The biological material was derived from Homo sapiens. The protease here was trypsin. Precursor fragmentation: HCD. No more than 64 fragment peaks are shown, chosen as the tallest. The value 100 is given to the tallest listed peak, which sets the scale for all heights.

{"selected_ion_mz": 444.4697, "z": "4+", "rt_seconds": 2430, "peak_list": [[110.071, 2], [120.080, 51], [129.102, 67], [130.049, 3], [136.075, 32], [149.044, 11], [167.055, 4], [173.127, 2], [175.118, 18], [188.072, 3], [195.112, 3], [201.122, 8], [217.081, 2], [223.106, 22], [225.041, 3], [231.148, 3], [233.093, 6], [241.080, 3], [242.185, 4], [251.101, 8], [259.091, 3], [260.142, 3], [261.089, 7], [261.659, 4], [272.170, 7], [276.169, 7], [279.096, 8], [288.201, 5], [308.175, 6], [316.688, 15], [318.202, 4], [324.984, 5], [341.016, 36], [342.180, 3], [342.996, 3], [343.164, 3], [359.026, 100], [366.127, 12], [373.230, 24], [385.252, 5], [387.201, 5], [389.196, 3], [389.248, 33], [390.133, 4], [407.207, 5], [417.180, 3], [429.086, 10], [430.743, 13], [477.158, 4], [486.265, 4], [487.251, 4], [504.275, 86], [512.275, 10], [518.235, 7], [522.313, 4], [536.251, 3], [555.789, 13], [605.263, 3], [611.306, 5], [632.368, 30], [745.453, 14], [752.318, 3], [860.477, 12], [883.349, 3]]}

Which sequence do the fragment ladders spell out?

Precursor record: m/z 444.4697 | charge 4+ | neutral mass 1773.850 Da.

Starting from water plus a proton (19.018), the y series reads from the C-terminus:
y1 175.118: +156.100 = R
y2 288.201: +113.083 = L/I
y3 389.248: +101.047 = T
y4 504.275: +115.027 = D
y5 632.368: +128.093 = K
y6 745.453: +113.085 = L/I
y7 860.477: +115.024 = D
What is left from the last y ion to MH+: 914.38 = an unread stretch

With a proton (1.007) as the starting point, the b ladder from the N-terminus reads:
b2 276.169: +275.162 = possibly F + K
b3 407.207: +131.038 = M
b4 536.251: +129.044 = E
b6 752.318: +216.067 = possibly D + T, or E + S

Given the precursor mass, the b ion at 752.318 and the y ion at 860.477 break bonds that are 163.07 apart: Y

Combined: [gap 275.162]ME[gap 216.067]YDLKDTLR. These steps give only the mass of each gap. Read L as L or I.

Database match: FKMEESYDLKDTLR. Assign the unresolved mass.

Gap 275.162 -> FK (275.163)
Gap 216.067 -> ES (216.075)
Calculated mass 1773.861 Da; observed 1773.850 Da.

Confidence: very strong
Peaks accounted for: y1 = 175.118, y2 = 288.201, y3 = 389.248, y4 = 504.275, y5 = 632.368, y5^2 = 316.688, y6 = 745.453, y6^2 = 373.230, y7 = 860.477, y7^2 = 430.743, y8^2 = 512.275, y9^2 = 555.789, b2 = 276.169, b3 = 407.207, b4 = 536.251, b6 = 752.318, y4-18 = 486.265, y4-17 = 487.251, y5-17^2 = 308.175, y10-18^2 = 611.306, b3-18 = 389.196, b4-18 = 518.235, internal ES = 217.081, internal SY-28 = 223.106, internal ME-28 = 233.093, internal EE-18 = 241.080, internal LK = 242.185, internal SY = 251.101, internal EE = 259.091, internal KM = 260.142, internal ME = 261.089, internal YD = 279.096, internal SYD = 366.127, internal MEE = 390.133, internal MEES = 477.158, immonium F = 120.080, immonium Y = 136.075